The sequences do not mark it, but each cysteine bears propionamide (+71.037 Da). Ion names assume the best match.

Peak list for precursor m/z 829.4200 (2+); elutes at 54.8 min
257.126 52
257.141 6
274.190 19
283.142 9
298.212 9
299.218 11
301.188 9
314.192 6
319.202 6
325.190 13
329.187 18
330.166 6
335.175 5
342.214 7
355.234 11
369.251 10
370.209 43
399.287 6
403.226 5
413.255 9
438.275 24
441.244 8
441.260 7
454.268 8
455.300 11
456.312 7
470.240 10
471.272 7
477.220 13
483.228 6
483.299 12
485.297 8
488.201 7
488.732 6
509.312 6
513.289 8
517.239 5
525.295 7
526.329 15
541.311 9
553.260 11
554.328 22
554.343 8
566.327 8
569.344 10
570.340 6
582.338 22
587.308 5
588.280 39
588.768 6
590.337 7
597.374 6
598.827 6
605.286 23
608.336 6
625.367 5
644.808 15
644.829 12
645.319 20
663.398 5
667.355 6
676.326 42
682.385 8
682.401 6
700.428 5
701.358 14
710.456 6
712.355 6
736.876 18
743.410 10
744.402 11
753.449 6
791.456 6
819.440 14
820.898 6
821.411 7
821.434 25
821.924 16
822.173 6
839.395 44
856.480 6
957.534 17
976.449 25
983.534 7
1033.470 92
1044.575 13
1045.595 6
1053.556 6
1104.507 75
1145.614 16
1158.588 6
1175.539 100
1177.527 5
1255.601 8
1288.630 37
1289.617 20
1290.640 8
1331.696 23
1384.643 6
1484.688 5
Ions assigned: {"1175.539": "y11", "1033.470": "y9", "1104.507": "y10", "257.126": "b3", "839.395": "y7", "370.209": "b4", "676.326": "y6", "588.280": "y11^2", "1288.630": "y12", "976.449": "y8", "605.286": "y5", "554.328": "b6", "274.190": "y2", "736.876": "y14^2", "644.808": "y12^2", "819.440": "b9", "701.358": "y13^2", "483.299": "b5", "455.300": "a5", "369.251": "ALLA internal", "298.212": "ALL internal", "1255.601": "b13", "682.385": "b8", "342.214": "a4", "488.732": "y8^2", "597.374": "a7", "1053.556": "b11", "820.898": "prec-NH3^2", "608.336": "b7-NH3", "1384.643": "b14", "791.456": "a9", "625.367": "b7", "403.226": "y3", "517.239": "y9^2"}
Likeliest peptide: GQALLAAGHYASDEVR (99%)
Bonds covered: 12 of 15 | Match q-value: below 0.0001 | Protein's organism: Homo sapiens | Observed mass: 1656.825 Da | Residues the ladder does not order: G1-Q2, S12-D13, V15-R16

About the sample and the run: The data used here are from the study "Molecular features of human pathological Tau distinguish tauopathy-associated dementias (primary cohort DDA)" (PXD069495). The biological source of the sample is Homo sapiens. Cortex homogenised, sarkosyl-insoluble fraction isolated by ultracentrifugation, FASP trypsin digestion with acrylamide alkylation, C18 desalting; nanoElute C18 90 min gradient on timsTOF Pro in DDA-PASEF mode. The sample: material: cerebral cortex; clinical group: chronic traumatic encephalopathy; extract: sarkosyl-insoluble fraction. Cleaved with trypsin. Tandem mass spectra were obtained on timsTOF Pro.